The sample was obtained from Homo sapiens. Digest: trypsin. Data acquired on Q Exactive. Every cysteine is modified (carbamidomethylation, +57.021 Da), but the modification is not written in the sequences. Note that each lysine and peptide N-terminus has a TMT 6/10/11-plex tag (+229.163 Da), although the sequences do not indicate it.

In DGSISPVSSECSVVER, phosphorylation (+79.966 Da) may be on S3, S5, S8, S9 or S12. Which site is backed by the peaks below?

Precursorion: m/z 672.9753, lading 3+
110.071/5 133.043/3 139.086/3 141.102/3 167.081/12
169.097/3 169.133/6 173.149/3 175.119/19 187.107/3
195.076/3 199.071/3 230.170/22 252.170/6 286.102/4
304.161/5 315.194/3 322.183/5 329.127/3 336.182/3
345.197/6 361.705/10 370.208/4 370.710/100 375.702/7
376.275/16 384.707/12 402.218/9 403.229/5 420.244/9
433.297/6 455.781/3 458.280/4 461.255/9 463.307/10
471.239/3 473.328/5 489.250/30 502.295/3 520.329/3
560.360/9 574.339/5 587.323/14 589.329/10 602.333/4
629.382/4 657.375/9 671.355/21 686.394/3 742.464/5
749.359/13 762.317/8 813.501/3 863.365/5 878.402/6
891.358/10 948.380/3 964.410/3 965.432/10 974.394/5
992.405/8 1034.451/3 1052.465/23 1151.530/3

b3 at 489.250 and b4 at 602.333 can be explained by S5 but not by S3. S5 fits y9 at 1052.465 and y10 at 1151.530; the alternative, S8, fails to. S5 accounts for y8 at 965.432, y9 at 1052.465 and y10 at 1151.530, which S9 cannot do. The site is S5, that is, DGSIS(ph)PVSSECSVVER.

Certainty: confident, 99%
Peak annotations: 489.25 b3; 1052.47 y9; 230.17 cleaved tag; 671.36 b5-H3PO4; 175.12 y1; 749.36 y6; 965.43 y8; 589.33 y5; 461.26 a3; 402.22 b2; 345.20 b1; 878.40 y7; 403.23 y3; 574.34 a4; 304.16 y2; 602.33 b4; 502.30 y4; 471.24 b3-H2O; 133.04 imm C(cam); 1034.45 y9-H2O; 1151.53 y10